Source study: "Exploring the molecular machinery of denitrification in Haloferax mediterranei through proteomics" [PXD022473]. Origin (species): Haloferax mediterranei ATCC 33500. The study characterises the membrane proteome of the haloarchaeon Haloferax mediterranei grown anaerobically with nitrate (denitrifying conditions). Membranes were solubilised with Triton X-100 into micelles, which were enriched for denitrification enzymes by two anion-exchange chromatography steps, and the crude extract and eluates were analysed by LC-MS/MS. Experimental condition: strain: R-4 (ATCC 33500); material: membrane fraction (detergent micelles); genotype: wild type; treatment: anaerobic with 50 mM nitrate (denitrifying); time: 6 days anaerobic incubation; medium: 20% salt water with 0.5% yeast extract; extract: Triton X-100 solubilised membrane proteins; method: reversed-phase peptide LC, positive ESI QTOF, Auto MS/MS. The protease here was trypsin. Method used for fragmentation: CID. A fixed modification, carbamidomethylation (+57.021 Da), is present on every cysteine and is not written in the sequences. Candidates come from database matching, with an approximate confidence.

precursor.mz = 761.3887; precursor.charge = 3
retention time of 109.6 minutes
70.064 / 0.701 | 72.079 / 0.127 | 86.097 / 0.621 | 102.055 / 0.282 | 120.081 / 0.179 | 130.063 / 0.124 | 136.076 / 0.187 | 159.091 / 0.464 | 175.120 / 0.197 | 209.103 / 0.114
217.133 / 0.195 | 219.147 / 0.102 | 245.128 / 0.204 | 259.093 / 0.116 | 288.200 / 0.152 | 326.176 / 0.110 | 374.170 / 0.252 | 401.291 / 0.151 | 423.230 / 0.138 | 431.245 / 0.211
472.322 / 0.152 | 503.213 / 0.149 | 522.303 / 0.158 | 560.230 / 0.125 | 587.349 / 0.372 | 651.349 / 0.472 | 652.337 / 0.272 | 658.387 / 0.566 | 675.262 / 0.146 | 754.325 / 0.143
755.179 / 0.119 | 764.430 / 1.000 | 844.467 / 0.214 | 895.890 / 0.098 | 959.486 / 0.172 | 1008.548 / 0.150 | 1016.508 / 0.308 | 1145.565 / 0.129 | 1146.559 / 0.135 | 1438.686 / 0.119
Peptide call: HATLVELPFEEGDWADAILR
Match probability: 0.99
Runners-up: none in contention
Precursor error: +2.8 ppm; Source protein: Phenylacetate-CoA oxygenase subunit PaaI (paaC, I3RB87); Location: 91-110; Organism: Haloferax mediterranei; Neutral mass: 2281.144 Da
What each peak is: {"70.064": "immonium P", "72.079": "immonium V", "86.097": "immonium L/I", "102.055": "immonium E", "120.081": "immonium F", "159.091": "immonium W", "175.120": "y1", "209.103": "b2", "217.133": "internal PF-CO", "245.128": "internal PF", "259.093": "internal EE", "288.200": "y2", "326.176": "b6++", "374.170": "internal PFE", "401.291": "y3", "423.230": "b4", "431.245": "b8++", "472.322": "y4", "503.213": "internal PFEE", "522.303": "b5", "587.349": "y5", "651.349": "b6", "658.387": "y6", "675.262": "internal PFEEGD", "764.430": "b7", "844.467": "y7", "959.486": "y8", "1008.548": "b9", "1016.508": "y9", "1145.565": "y10", "1146.559": "y10 M+1", "1438.686": "b13"}